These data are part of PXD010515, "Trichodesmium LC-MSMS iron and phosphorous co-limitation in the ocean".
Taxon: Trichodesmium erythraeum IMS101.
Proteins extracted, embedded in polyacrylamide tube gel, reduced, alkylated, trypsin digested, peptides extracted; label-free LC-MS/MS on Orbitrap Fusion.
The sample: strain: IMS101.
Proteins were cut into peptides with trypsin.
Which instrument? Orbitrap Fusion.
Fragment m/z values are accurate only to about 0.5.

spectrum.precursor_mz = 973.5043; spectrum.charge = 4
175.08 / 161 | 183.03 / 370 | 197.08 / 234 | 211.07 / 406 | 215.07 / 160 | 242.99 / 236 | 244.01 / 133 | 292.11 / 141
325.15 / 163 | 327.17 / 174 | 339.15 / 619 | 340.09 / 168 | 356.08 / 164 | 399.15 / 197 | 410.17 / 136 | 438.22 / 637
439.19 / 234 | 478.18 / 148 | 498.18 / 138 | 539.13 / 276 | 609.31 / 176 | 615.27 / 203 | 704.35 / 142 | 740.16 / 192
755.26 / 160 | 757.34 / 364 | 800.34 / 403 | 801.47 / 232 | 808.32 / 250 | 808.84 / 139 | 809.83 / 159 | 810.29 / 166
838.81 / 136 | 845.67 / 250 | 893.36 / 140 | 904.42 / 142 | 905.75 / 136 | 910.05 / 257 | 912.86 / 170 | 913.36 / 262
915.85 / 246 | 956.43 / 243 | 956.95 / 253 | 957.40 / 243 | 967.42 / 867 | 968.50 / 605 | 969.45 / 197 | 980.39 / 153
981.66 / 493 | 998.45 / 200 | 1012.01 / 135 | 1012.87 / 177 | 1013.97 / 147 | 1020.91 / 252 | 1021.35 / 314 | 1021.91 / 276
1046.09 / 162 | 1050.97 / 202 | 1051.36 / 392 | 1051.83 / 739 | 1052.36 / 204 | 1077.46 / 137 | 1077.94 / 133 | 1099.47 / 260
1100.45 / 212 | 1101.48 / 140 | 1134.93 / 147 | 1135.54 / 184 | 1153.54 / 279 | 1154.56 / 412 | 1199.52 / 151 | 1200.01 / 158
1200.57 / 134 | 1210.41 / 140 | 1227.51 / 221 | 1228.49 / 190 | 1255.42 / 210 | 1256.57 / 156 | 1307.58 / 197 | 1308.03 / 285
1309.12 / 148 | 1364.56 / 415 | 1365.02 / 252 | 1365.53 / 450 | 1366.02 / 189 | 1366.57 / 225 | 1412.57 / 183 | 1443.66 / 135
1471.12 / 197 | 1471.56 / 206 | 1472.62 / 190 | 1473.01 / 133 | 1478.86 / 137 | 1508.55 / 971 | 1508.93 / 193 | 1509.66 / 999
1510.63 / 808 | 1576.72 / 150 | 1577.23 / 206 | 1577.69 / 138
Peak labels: 175.08 is y1 +R; 615.27 is y6; 800.34 is y8 +GQ; 913.36 is y9 +I; 1099.47 is y11 +GE; 1227.51 is y12 +Q; 1364.56 is y13 +H; 912.86 is y17^2; 956.43 is y18^2 +S; 1021.35 is y19^2 +E; 1077.46 is y20^2 +I; 1134.93 is y21^2 +N; 1307.58 is y24^2 +SEE; 1365.02 is y25^2 +D; 1471.56 is y28^2 +GGV; 1576.72 is y30^2 +PL; 1051.36 is y30^3; 242.99 is b2 +EL; 1365.53 is b14; 215.07 is a2; 1135.54 is a12; 801.47 is y8+i; 1100.45 is y11+i; 1228.49 is y12+i
Best hit: ELSSPLLPLGGVDSEENIESPIHLHQGEIGQNGGIVR 99%
Molecular formula: C168H272N48O58
Calculated mass: 3889.9810 Da
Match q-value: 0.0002
Organism: Trichodesmium erythraeum
Observed mass: 3889.988 Da
Stretches of unproven order: E1-L2, S3-L7, P8-L9, G10-V12, P21-L24, G27-E28, G30-Q31, N32-V36